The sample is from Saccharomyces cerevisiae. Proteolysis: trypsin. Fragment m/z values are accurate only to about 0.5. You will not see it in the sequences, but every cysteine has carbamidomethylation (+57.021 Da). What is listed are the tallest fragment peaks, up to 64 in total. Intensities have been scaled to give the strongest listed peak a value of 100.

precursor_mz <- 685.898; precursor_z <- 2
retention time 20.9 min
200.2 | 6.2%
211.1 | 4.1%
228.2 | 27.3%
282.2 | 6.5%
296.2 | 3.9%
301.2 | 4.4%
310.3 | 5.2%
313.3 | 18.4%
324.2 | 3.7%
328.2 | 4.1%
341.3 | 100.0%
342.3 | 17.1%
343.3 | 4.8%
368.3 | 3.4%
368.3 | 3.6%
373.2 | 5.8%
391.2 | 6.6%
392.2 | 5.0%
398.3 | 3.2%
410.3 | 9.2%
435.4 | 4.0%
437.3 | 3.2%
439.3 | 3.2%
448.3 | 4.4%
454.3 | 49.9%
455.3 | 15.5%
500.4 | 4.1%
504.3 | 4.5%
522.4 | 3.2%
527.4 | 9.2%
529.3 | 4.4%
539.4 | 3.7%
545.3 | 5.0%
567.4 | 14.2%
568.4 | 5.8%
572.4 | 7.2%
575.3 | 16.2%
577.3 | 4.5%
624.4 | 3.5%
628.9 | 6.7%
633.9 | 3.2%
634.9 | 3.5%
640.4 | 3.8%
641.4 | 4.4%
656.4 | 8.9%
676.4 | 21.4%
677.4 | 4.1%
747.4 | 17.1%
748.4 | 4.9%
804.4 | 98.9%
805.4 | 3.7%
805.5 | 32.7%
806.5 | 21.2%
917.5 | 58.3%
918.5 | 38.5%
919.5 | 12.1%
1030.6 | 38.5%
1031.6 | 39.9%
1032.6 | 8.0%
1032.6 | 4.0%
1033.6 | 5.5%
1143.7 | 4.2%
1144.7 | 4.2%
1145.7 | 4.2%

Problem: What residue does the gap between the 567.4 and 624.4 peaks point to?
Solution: Difference 57.0, in line with glycine (G) (residue mass 57.0).

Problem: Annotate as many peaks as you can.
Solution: b3 341.3, y8 804.4, y9 917.5, b4 454.3, y10 1030.6, y9 M+1 918.5, b2 228.2, y6 676.4, a3 313.3, y7 747.4, y5 575.3, b4 M+1 455.3, b5 567.4, y11++ 572.4, y12++ 628.9, y3 391.2, a2 200.2, y3-H2O 373.2, b5 M+1 568.4, y7 M+1 748.4, y4 504.3, y11 1143.7, b2-NH3 211.1, b3-NH3 324.2, a5 539.4, y8 M+1 805.4, b6 624.4, b4-NH3 437.3

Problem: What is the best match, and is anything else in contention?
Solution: NLILIGATAIEDK
Match probability: 99%

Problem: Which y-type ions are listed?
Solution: y3, y4, y5, y6, y7, y8, y9, y10, y11 and y12.

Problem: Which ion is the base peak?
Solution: Peak m/z 341.3 -> b3: the first 3 residues (NLI), charge 1+.

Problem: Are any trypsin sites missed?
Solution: No missed sites.